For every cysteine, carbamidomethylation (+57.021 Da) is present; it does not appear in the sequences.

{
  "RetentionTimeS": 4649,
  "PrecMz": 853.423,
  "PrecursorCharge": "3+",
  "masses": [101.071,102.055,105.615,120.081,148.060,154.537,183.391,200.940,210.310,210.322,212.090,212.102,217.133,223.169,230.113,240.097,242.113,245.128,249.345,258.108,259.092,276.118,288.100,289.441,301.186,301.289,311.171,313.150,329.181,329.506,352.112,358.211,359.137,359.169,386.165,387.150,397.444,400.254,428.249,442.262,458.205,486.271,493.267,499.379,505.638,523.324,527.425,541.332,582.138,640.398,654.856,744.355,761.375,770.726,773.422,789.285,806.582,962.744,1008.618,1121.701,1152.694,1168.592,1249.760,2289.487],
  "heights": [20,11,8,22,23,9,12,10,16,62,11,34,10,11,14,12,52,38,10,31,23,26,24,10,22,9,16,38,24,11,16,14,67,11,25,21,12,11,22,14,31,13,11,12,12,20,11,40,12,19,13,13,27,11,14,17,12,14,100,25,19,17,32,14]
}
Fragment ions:
| m/z | ion |
|---|---|
| 148.060 | y_1 |
| 276.118 | y_2 |
| 761.375 | y_6 |
| 230.113 | b_3 |
| 329.181 | b_4 |
| 428.249 | b_5 |
| 541.332 | b_6 |
| 640.398 | b_7 |
| 1168.592 | b_12 |
| 258.108 | y_2-H2O |
| 259.092 | y_2-NH3 |
| 386.165 | y_3-H2O |
| 387.150 | y_3-NH3 |
| 744.355 | y_6-NH3 |
| 212.102 | b_3-H2O |
| 311.171 | b_4-H2O |
| 523.324 | b_6-H2O |
| 301.186 | a_4 |
| 400.254 | a_5 |
| 358.211 | int. PFI |
| 359.169 | int. NPF |
| 486.271 | int. PFIQ |
| 101.071 | imm(Q) |
| 102.055 | imm(E) |
| 120.081 | imm(F) |
Matches:
1) GTAVVLVCPVDGMEAIANPFIQQE (confidence 90%)
PTMs: only the fixed ones; Formula: C112H180N28O36S2; Explained intensity: 39%; Backbone bonds with an ion: 9 of 23; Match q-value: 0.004; Source protein: U6 snRNA-associated Sm-like protein LSm7 (LOC116290990, A0A6P8HMU2); Position in protein: 78-101; Precursor neutral mass: 2557.247 Da

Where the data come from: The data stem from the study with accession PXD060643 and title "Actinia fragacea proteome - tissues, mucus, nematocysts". The biological material was derived from Actinia fragacea. Experimental condition: material: nematocysts; extract: SDT buffer protein extract, trypsin digest. The proteins underwent trypsin digestion. Instrument for these spectra: Q Exactive HF.